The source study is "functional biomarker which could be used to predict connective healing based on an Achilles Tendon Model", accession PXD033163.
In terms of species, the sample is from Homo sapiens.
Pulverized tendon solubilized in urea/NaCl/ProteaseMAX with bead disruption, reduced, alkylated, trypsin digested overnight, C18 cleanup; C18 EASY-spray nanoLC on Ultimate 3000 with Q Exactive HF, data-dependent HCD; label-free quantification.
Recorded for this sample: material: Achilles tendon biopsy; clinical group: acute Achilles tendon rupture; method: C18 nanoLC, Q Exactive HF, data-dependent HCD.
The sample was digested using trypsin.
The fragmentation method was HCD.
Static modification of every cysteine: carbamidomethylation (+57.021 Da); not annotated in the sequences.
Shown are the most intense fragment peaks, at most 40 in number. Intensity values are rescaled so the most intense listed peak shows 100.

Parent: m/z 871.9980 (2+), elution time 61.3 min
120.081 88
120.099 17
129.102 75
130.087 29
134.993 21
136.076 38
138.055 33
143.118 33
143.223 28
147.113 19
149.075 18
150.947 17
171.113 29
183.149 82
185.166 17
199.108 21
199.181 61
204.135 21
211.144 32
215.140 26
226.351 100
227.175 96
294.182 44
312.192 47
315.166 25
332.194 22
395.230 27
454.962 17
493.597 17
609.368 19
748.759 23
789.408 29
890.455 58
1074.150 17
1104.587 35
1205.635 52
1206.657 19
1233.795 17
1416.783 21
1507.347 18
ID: not identified
Observed mass: 1741.981 Da